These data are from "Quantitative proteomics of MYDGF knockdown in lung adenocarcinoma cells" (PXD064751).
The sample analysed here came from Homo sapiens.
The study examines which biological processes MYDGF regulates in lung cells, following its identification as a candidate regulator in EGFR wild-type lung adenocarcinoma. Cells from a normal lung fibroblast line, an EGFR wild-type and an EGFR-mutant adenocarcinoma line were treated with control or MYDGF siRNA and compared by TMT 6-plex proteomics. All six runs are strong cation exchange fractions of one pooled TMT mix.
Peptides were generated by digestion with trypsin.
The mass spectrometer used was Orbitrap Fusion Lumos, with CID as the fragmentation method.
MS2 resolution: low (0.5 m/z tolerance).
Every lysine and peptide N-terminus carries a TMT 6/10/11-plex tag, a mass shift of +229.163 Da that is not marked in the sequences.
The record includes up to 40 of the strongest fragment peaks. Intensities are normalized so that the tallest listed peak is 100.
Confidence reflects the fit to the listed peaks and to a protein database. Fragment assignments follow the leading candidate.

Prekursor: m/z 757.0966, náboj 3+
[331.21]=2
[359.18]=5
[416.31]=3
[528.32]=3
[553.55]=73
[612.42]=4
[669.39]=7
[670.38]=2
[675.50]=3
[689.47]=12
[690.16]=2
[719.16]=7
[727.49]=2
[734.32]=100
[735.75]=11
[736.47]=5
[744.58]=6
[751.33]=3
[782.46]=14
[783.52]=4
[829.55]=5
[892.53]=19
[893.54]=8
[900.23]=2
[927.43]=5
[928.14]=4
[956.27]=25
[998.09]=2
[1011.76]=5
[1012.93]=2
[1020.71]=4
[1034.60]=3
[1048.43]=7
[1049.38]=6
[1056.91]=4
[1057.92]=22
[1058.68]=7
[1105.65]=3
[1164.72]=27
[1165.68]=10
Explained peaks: y6 528.32, y10 892.53, y12 +GR 1105.65, y12^2 553.55, y16^2 744.58, y18^2 +GL 829.55, y20^2 +PV 927.43, y21^2 +G 956.27, b1 +E 359.18, b2 +G 416.31, b4 +PV 612.42, b5 +G 669.39, b6 +L 782.46, b10 1164.72, b12^2 +GR 689.47, b17^2 900.23, a1 331.21, y16-H2O^2 or y16-NH3^2 735.75, b5 isotope 670.38, b6 isotope 783.52, y10 isotope 893.54, b10 isotope 1165.68
Interpretation: EGPVGLPGIDGRPGPIGPAGAR (99%)
Calculated monoisotopic mass: 2268.2542 Da; Bonds covered: 9 of 21; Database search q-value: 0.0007; Protein's organism: Homo sapiens; Observed mass: 2268.268 Da; Residues the ladder does not order: P3-V4, P7-D10, G11-R12, P13-I16, P18-R22